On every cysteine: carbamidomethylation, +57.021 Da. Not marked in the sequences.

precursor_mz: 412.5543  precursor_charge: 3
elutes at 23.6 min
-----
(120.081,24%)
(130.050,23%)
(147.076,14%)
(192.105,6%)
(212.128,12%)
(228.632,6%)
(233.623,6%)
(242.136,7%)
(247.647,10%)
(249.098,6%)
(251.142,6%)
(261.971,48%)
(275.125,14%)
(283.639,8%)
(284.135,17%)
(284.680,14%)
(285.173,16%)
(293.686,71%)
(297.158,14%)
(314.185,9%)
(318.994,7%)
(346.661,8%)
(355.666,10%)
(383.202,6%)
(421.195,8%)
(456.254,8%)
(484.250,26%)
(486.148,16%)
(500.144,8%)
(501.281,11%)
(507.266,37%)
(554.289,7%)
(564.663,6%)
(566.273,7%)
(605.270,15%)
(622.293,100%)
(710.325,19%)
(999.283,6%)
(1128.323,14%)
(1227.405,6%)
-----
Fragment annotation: 147.076 y1 +Q, 507.266 y4 +GRF, 622.293 y5 +N[Deamidated], 501.281 b4, 251.142 b4^2, 130.050 y1-NH3, 605.270 y5-NH3, 383.202 b3-NH3, 192.105 b3-NH3^2, 484.250 b4-NH3, 242.136 b4-H2O^2, 120.081 immonium F
Peptide call: KRDTIN[Deamidated]GRFQ (99%)
Calculated monoisotopic mass: 1234.6418 Da; Precursor mass error: -0.6 ppm; Share of listed intensity explained: 42%; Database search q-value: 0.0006; Protein: Spectrin alpha chain, non-erythrocytic 1 (SPTAN1, Q13813); Protein positions: 1738-1747; Organism: Homo sapiens; Measured neutral mass: 1234.641 Da

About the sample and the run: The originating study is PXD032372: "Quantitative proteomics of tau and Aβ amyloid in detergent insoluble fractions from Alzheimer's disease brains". Taxon: Homo sapiens. Recorded for this sample: material: frontal cortex; clinical group: Alzheimer's disease. The digest was prepared with Lys-N. Setup: Orbitrap Eclipse, HCD.